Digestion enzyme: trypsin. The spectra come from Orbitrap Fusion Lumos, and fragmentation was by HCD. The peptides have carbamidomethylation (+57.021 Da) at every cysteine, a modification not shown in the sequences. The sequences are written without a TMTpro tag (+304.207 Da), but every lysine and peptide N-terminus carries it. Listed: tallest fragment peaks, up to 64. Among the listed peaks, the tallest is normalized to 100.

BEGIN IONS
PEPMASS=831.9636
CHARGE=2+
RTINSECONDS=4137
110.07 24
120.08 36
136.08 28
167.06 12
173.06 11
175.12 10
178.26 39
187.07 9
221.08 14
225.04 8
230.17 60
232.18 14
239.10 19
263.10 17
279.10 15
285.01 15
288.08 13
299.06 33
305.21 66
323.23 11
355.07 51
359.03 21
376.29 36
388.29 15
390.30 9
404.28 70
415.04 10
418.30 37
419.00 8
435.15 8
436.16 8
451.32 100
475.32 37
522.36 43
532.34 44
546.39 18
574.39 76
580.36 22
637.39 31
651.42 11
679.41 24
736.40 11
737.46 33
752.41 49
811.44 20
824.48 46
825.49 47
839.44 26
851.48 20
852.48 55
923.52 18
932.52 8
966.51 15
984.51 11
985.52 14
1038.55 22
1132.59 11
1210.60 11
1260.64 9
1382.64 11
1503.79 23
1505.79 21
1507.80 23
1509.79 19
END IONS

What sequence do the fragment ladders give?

Precursor record: m/z 831.9636 | charge 2+ | neutral mass 1661.913 Da.

y series, read from the C-terminus, beginning at water plus a proton (19.018):
y1 451.32: +432.30 = K(+304.21)
y2 580.36: +129.04 = E
y4 824.48: +244.12 = a gap that may be F + P, or L/I + M (this step gives no order)
y5 984.51: +160.03 = C(+57.02)
How far from the last y ion to MH+? 678.41 = a gap of unknown composition

From a start of one proton (1.007), the b ions read from the N-terminal end:
b1 404.28: +403.27 = V with the terminal +304.21
b2 532.34: +128.06 = Q
b3 679.41: +147.07 = F
b4 839.44: +160.03 = C(+57.02)

So far the sequence reads VQFC<gap 244.12>EK, with masses in place of the unread parts.

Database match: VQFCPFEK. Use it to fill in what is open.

- PF: calculated 244.121, observed 244.12
Peptide mass: 1661.910 Da (calculated).

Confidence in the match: 0.95
Interpreted peaks: y1 +K at 451.32, y2 +E at 580.36, y4 +PF at 824.48, y5 +C at 984.51, b1 +V at 404.28, b2 +Q at 532.34, b3 +F at 679.41, b4 +C at 839.44, y5-H2O at 966.51, a1 at 376.29, a3 at 651.42, a4 at 811.44, internal-QFC at 436.16, immonium F at 120.08, intact tag at 305.21, y4 isotope at 825.49